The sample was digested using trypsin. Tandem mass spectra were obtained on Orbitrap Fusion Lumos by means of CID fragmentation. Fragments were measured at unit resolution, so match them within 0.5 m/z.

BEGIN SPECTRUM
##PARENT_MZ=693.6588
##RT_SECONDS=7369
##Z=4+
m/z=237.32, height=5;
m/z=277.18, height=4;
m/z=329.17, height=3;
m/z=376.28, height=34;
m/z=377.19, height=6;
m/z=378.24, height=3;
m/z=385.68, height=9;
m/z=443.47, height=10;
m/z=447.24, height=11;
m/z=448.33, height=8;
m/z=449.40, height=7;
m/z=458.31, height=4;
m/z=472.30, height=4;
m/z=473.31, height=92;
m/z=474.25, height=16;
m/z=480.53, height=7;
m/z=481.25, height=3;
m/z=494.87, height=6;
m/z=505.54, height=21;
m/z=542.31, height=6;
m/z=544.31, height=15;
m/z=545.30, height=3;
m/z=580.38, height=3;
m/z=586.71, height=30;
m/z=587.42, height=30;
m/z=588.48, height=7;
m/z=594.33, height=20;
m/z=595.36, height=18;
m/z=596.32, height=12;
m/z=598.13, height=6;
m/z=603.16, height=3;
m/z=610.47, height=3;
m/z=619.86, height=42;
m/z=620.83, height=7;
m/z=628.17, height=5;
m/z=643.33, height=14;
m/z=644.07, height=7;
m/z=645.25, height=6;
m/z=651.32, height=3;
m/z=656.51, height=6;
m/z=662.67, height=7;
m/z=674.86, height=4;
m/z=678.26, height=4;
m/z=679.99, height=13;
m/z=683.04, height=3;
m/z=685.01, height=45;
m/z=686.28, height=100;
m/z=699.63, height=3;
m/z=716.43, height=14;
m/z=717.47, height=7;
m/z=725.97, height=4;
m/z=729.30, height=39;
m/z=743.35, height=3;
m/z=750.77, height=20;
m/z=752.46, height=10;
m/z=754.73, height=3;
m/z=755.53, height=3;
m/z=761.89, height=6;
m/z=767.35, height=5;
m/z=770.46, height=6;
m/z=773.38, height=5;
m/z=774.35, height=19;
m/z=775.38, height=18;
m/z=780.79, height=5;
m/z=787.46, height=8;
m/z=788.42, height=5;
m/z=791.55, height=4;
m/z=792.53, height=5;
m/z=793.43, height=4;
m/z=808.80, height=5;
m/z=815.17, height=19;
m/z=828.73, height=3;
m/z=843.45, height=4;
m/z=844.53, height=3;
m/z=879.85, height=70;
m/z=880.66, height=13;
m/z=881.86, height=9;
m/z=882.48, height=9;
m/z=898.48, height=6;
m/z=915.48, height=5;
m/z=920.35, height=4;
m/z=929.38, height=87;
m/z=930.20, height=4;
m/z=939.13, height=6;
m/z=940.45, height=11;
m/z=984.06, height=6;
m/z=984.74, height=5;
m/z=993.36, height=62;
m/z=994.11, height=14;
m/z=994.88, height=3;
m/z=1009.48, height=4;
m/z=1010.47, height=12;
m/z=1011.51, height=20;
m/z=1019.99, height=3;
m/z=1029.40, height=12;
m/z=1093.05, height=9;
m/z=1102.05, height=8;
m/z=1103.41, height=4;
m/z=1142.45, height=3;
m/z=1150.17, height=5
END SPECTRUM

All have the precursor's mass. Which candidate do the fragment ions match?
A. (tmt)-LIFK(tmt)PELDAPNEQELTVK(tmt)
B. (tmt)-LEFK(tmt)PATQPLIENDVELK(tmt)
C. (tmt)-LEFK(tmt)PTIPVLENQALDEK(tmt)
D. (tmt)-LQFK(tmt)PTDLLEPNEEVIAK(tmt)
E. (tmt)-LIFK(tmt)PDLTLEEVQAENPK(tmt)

Answer: E ((tmt)-LIFK(tmt)PDLTLEEVQAENPK(tmt)).

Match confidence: secure
Annotated peaks:
m/z 376.28: y1
m/z 473.31: y2
m/z 587.42: y3
m/z 716.43: y4
m/z 787.46: y5
m/z 915.48: y6
m/z 643.33: b7++
m/z 750.77: b9++
m/z 815.17: b10++
m/z 879.85: b11++
m/z 929.38: b12++
m/z 993.36: b13++
m/z 1093.05: b15++
m/z 377.19: y1 isotope
m/z 474.25: y2 isotope
m/z 588.48: y3 isotope
m/z 717.47: y4 isotope
m/z 788.42: y5 isotope